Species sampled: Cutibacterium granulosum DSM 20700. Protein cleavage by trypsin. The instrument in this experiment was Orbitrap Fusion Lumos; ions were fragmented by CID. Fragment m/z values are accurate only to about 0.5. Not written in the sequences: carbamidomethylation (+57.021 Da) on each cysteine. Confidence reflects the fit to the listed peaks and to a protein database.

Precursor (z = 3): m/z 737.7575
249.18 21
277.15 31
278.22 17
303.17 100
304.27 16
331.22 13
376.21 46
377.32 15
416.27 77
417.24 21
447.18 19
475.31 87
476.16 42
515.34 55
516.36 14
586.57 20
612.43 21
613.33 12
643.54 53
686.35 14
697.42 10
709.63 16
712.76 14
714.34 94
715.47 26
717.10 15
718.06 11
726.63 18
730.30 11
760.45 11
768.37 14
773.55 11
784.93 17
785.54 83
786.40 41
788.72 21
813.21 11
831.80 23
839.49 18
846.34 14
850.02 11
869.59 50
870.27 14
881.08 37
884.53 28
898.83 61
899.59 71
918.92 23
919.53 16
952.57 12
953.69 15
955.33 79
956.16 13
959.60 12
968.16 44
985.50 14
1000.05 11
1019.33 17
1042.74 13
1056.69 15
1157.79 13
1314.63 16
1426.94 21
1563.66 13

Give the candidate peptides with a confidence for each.
YLVVPAQLTAEQIAAQVLQR, firm, 99%

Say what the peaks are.
303.17 y2, 714.34 y6, 475.31 b4, 955.33 b18++, 416.27 y3, 898.83 b17++, 515.34 y4, 643.54 y5 or b6, 376.21 b3, 968.16 y18++, 277.15 b2, 884.53 b8, 715.47 y6 13C, 918.92 y17++, 1426.94 b13, 249.18 a2, 417.24 y3 13C, 784.93 y14++ or b15++, 1019.33 b19++, 377.32 b3 13C, 1056.69 b10, 768.37 y7-NH3, 985.50 b9, 516.36 y4 13C, 697.42 y6-NH3

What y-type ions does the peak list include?
y2, y3, y4, y6, y17 and y18.

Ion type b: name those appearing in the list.
b2, b3, b4, b8, b9, b10, b13, b17, b18 and b19.